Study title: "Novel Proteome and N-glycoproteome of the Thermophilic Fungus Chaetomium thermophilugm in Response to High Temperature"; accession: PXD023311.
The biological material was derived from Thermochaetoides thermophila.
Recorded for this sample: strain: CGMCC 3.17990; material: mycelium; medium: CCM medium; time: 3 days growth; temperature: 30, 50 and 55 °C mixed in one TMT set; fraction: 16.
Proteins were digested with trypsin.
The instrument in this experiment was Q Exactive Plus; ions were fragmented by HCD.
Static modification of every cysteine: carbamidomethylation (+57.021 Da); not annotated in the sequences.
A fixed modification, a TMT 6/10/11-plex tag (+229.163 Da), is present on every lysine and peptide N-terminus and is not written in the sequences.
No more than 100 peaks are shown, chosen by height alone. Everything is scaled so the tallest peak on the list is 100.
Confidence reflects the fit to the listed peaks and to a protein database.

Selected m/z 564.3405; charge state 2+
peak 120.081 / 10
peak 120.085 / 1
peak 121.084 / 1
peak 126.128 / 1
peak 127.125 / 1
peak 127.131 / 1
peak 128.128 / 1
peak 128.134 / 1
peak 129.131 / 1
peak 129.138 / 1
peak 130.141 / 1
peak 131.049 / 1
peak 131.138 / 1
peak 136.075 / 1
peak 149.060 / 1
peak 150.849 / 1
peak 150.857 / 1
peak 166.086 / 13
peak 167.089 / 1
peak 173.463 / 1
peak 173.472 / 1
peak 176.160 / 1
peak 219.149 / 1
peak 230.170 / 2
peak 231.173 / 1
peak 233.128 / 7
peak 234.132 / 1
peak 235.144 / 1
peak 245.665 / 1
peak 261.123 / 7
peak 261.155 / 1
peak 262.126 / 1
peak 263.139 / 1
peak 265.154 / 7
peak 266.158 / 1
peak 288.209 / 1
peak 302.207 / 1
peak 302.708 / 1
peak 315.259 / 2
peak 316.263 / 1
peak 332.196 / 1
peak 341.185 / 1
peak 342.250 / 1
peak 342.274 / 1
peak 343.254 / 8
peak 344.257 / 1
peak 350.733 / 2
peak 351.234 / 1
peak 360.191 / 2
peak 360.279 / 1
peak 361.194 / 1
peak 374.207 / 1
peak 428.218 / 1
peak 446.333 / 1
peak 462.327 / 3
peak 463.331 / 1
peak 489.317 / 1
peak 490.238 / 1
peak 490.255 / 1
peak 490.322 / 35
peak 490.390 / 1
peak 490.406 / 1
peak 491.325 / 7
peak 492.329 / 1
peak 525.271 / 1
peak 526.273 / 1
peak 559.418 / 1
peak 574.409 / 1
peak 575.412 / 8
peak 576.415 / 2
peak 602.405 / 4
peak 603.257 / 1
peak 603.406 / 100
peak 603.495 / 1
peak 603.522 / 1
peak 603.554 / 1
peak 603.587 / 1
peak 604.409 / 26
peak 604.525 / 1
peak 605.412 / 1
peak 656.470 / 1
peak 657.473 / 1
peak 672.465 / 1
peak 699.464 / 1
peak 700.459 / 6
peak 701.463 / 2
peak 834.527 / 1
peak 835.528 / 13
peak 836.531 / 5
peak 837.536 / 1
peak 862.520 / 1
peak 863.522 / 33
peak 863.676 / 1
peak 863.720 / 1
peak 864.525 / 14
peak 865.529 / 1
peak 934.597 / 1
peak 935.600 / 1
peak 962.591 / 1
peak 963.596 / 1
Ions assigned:
120.081  imm(F)
121.084  imm(F) 13C
126.128  reporter ion
127.125  reporter ion
127.131  reporter ion
128.128  reporter ion
128.134  reporter ion
129.131  reporter ion
129.138  reporter ion
130.141  reporter ion
131.138  reporter ion
136.075  imm(Y)
166.086  y1
167.089  y1 13C
230.170  whole tag
231.173  whole tag 13C
233.128  PY-CO internal
234.132  PY-CO internal 13C
235.144  YV-CO internal
261.123  PY internal
262.126  PY internal 13C
263.139  YV internal
265.154  y2
266.158  y2 13C
315.259  a1
316.263  a1 13C
343.254  b1
344.257  b1 13C
360.191  PYV internal
361.194  PYV internal 13C
374.207  IPY internal
428.218  y3
462.327  a2
463.331  a2 13C
490.322  b2
491.325  b2 13C
492.329  b2 13C2
525.271  y4
526.273  y4 13C
575.412  a3
576.415  a3 13C
603.406  b3
672.465  a4
700.459  b4
701.463  b4 13C
835.528  a5
836.531  a5 13C
837.536  a5 13C2
863.522  b5
864.525  b5 13C
865.529  b5 13C2
934.597  a6
935.600  a6 13C
962.591  b6
963.596  b6 13C
Top hit: LFIPYVF (confidence 99%)
Modified residues: only the fixed ones | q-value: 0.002 | Protein: Delta(24(24(1)))-sterol reductase (CTHT_0066940, G0SGN2) | Location: 559-565 | Order taken from the database: none